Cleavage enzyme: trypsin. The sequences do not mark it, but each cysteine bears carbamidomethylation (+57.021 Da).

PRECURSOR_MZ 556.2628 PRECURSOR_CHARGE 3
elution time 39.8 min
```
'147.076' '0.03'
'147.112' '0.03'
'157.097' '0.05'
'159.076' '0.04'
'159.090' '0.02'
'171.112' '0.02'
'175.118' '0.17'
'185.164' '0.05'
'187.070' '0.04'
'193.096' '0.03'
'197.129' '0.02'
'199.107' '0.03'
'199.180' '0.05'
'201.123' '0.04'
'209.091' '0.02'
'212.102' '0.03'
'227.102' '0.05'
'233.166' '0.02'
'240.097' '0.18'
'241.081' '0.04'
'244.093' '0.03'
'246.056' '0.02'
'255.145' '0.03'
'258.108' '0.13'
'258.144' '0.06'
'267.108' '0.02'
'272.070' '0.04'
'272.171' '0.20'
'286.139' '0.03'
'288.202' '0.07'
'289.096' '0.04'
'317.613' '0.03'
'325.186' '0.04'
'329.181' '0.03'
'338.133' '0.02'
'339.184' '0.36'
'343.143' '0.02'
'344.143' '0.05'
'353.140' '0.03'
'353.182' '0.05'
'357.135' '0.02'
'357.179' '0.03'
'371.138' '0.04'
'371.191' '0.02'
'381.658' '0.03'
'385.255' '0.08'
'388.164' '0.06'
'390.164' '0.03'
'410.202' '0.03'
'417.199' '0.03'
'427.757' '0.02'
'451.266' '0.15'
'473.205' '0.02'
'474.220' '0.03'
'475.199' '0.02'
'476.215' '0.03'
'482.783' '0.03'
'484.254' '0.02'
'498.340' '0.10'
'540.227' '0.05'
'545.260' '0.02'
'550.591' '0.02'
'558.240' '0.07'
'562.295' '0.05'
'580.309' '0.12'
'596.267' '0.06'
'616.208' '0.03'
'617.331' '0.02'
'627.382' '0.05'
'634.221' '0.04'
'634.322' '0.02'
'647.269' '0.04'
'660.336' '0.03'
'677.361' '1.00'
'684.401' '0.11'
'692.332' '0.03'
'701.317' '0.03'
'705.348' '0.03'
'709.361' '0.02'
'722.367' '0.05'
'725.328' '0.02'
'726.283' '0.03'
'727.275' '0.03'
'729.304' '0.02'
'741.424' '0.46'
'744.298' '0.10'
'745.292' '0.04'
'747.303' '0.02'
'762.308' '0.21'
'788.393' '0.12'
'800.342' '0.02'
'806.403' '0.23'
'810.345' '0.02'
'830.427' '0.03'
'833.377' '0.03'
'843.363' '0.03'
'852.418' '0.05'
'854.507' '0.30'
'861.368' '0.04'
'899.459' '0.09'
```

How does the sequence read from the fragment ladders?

The precursor's neutral mass is 1665.767 Da, given m/z 556.2628 and charge 3+.

y series (read from the C-terminus; start 19.018, water plus a proton):
y1 175.118: +156.100 = R
y2 288.202: +113.084 = L/I
y3 451.266: +163.064 = Y
y4 580.309: +129.043 = E
y5 677.361: +97.052 = P
y6 806.403: +129.042 = E
The last y ion falls 860.37 short of MH+, which corresponds to a gap, not read here

In the b series, reading runs from the N-terminus and begins at a proton (1.007):
b2 289.096: +288.089 = possibly C(+57.02) + Q
b3 388.164: +99.068 = V
b4 475.199: +87.035 = S
b(n) 762.308: +287.109 = possibly T + W
b(n) 861.368: +99.060 = V

The steps fix <288.089>VS<287.109>VEPEYLR, where a mass stands for residues that they leave open. L stands for leucine or isoleucine, which have the same mass.

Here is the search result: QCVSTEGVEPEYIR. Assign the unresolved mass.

QC[+57.0215] weighs 288.089, for the gap of 288.089.
TEG weighs 287.112, for the gap of 287.109.
The whole peptide comes to 1665.767 Da, against 1665.767 measured.

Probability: 0.99
Annotation: int GV at 157.097, int EG-CO at 159.076, y1 at 175.118, int EG at 187.070, int EP-CO at 199.107, int EP-H2O at 209.091, int EP at 227.102, b2-NH3 at 272.070, int EGV at 286.139, y2 at 288.202, b2 at 289.096, y5++ at 339.184, b3-NH3 at 371.138, b3 at 388.164, int PEY at 390.164, int VSTE at 417.199, y3 at 451.266, b4 at 475.199, parent-NH3+++ at 550.591, y4-H2O at 562.295, y4 at 580.309, y5-NH3 at 660.336, y5 at 677.361, b7-H2O at 744.298, b7 at 762.308, y6-H2O at 788.393, y6 at 806.403, a8 at 833.377, b8-H2O at 843.363, b8 at 861.368